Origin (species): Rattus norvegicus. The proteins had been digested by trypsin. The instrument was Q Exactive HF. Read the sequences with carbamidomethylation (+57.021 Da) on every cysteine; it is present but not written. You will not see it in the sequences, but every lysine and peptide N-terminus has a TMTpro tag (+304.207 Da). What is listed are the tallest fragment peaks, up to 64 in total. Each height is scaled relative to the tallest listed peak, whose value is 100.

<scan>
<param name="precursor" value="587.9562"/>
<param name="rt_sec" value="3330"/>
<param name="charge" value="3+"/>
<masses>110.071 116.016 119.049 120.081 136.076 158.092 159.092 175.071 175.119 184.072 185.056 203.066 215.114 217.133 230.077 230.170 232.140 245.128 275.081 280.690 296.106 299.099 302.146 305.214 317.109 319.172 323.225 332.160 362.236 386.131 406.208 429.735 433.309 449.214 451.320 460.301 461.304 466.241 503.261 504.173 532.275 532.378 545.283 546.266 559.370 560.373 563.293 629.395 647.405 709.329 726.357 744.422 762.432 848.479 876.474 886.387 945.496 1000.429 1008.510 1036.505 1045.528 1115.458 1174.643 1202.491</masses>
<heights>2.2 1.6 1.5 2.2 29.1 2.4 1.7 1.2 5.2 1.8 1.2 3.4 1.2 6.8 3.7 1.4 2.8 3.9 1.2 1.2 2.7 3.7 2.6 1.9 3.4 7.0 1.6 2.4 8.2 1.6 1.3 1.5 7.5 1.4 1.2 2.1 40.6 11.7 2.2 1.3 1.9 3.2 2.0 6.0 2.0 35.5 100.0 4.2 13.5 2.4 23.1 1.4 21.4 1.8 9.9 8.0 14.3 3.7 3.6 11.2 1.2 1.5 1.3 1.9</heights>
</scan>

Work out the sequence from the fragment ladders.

For the precursor at m/z 587.9562 in charge state 3+, the neutral mass is 1760.847 Da.

y ladder as read from the C-terminus, with water plus a proton (19.018) as the base:
y1 175.119: +156.101 = R
y2 232.140: +57.021 = G
y3 319.172: +87.032 = S
y4 466.241: +147.069 = F
y5 563.293: +97.052 = P
y6 726.357: +163.064 = Y
y7 886.387: +160.030 = C(+57.02)
y8 1000.429: +114.042 = N
y9 1115.458: +115.029 = D
y10 1202.491: +87.033 = S
From the last y ion to the intact peptide (MH+): 559.36 = a gap (could be R + V, after taking off the terminal +304.21, in either order)

From the N-terminus, the b series, with one proton (1.007) as its origin:
b1 362.236: +361.229 = G with the terminal +304.21
b2 461.304: +99.068 = V
b3 560.373: +99.069 = V
b4 647.405: +87.032 = S
b5 762.432: +115.027 = D
b6 876.474: +114.042 = N
b7 1036.505: +160.031 = C(+57.02)

This spectrum was matched to GVVSDNCYPFSGR, which has a computed mass of 1760.848 Da.

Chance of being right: 0.99
Peak assignments: 120.08 -> Imm-F; 136.08 -> Imm-Y; 158.09 -> y1-NH3+; 175.07 -> int SD-CO; 175.12 -> y1+; 185.06 -> int SD-H2O; 203.07 -> int SD; 215.11 -> y2-NH3+; 217.13 -> int PF-CO; 230.08 -> int DN; 232.14 -> y2+; 245.13 -> int PF; 275.08 -> int NC; 299.10 -> int SDN-H2O; 302.15 -> y3-NH3+; 305.21 -> tag ion; 317.11 -> int SDN; 319.17 -> y3+; 332.16 -> int PFS; 362.24 -> b1+; 433.31 -> a2+; 449.21 -> y4-NH3+; 461.30 -> b2+; 466.24 -> y4+; 532.38 -> a3+; 545.28 -> y5-H2O+; 546.27 -> y5-NH3+; 560.37 -> b3+; 563.29 -> y5+; 629.40 -> b4-H2O+; 647.41 -> b4+; 709.33 -> y6-NH3+; 726.36 -> y6+; 744.42 -> b5-H2O+; 762.43 -> b5+; 848.48 -> a6+; 876.47 -> b6+; 886.39 -> y7+; 1000.43 -> y8+; 1008.51 -> a7+; 1036.51 -> b7+; 1115.46 -> y9+; 1202.49 -> y10+